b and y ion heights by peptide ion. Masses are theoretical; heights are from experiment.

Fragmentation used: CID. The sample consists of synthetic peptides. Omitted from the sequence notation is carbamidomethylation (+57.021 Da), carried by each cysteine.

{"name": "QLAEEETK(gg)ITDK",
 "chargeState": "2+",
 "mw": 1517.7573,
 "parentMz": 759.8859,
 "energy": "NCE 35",
 "peaks": [[242.150, 10, "b2"], [262.140, 20, "y2"], [313.187, 13, "b3"], [363.187, 88, "y3"], [410.232, 1, "y6++"], [442.230, 6, "b4"], [474.753, 7, "y7++"], [476.271, 76, "y4"], [539.275, 9, "y8++"], [571.272, 17, "b5"], [578.796, 2, "b9++"], [603.796, 34, "y9++"], [629.320, 3, "b10++"], [639.315, 48, "y10++"], [686.833, 14, "b11++"], [695.857, 20, "y11++"], [700.315, 18, "b6"], [718.409, 62, "y5"], [801.362, 8, "b7"], [819.457, 79, "y6"], [948.500, 80, "y7"], [1043.500, 16, "b8"], [1077.542, 100, "y8"], [1156.584, 24, "b9"], [1206.585, 38, "y9"], [1257.632, 9, "b10"], [1277.622, 76, "y10"], [1372.659, 8, "b11"], [1390.706, 1, "y11"]]}

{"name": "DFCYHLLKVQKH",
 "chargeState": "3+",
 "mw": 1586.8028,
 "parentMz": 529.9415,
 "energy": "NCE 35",
 "peaks": [[156.077, 22, "y1"], [256.153, 2, "y4++"], [263.103, 7, "b2"], [284.172, 3, "y2"], [320.200, 2, "y5++"], [362.131, 1, "b5++"], [376.742, 5, "y6++"], [412.230, 6, "y3"], [418.673, 3, "b6++"], [423.133, 10, "b3"], [433.285, 5, "y7++"], [475.215, 8, "b7++"], [501.814, 41, "y8++"], [511.299, 89, "y4"], [539.263, 5, "b8++"], [583.346, 23, "y9++"], [586.197, 14, "b4"], [588.797, 8, "b9++"], [639.394, 8, "y5"], [652.826, 17, "b10++"], [663.361, 100, "y10++"], [716.874, 76, "b11++"], [723.255, 6, "b5"], [736.895, 8, "y11++"], [752.478, 7, "y6"], [836.340, 3, "b6"], [865.562, 2, "y7"], [949.424, 6, "b7"], [1176.587, 2, "b9"], [1304.646, 2, "b10"]]}

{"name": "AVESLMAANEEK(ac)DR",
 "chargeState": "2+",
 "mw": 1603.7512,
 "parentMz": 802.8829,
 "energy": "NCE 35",
 "peaks": [[290.146, 13, "y2"], [300.155, 2, "b3"], [387.187, 3, "b4"], [460.251, 27, "y3"], [500.271, 16, "b5"], [553.251, 3, "y9++"], [589.294, 37, "y4"], [609.793, 2, "y10++"], [631.312, 27, "b6"], [653.309, 3, "y11++"], [702.349, 37, "b7"], [718.337, 42, "y5"], [767.364, 1, "y13++"], [773.386, 46, "b8"], [832.380, 89, "y6"], [887.429, 13, "b9"], [903.417, 98, "y7"], [974.454, 100, "y8"], [1016.472, 26, "b10"], [1105.494, 86, "y9"], [1145.514, 19, "b11"], [1218.578, 7, "y10"], [1305.610, 8, "y11"], [1315.620, 22, "b12"], [1430.647, 10, "b13"], [1434.653, 1, "y12"]]}

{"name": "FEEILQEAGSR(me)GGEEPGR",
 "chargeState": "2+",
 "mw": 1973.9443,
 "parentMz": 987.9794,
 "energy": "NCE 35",
 "peaks": [[277.118, 1, "b2"], [329.193, 39, "y3"], [406.161, 11, "b3"], [458.236, 17, "y4"], [519.245, 6, "b4"], [543.768, 16, "y11++"], [587.278, 4, "y5"], [608.289, 1, "y12++"], [632.329, 3, "b5"], [644.300, 7, "y6"], [666.333, 1, "b12++"], [672.319, 4, "y13++"], [701.321, 39, "y7"], [728.861, 4, "y14++"], [759.365, 2, "b14++"], [760.388, 3, "b6"], [785.403, 30, "y15++"], [823.886, 2, "b15++"], [849.924, 47, "y16++"], [871.438, 3, "y8"], [872.413, 2, "b16++"], [889.430, 5, "b7"], [914.445, 3, "y17++"], [958.470, 3, "y9"], [960.467, 6, "b8"], [1015.492, 3, "y10"], [1017.489, 1, "b9"], [1086.529, 12, "y11"], [1215.571, 1, "y12"], [1274.638, 13, "b11"], [1331.659, 3, "b12"], [1343.630, 1, "y13"], [1388.680, 2, "b13"], [1517.723, 43, "b14"], [1646.766, 100, "b15"], [1800.840, 6, "b17"]]}

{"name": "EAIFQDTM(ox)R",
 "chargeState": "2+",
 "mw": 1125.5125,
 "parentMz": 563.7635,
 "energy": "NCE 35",
 "peaks": [[175.119, 3, "y1"], [201.087, 13, "b2"], [269.618, 2, "y4++"], [314.171, 17, "b3"], [322.154, 6, "y2"], [333.647, 2, "y5++"], [407.182, 80, "y6++"], [423.202, 20, "y3"], [461.239, 9, "b4"], [463.724, 48, "y7++"], [499.242, 4, "y8++"], [538.229, 100, "y4"], [589.298, 7, "b5"], [666.288, 77, "y5"], [704.325, 4, "b6"], [805.373, 2, "b7"], [813.356, 97, "y6"], [926.440, 12, "y7"], [952.408, 2, "b8"], [997.477, 1, "y8"]]}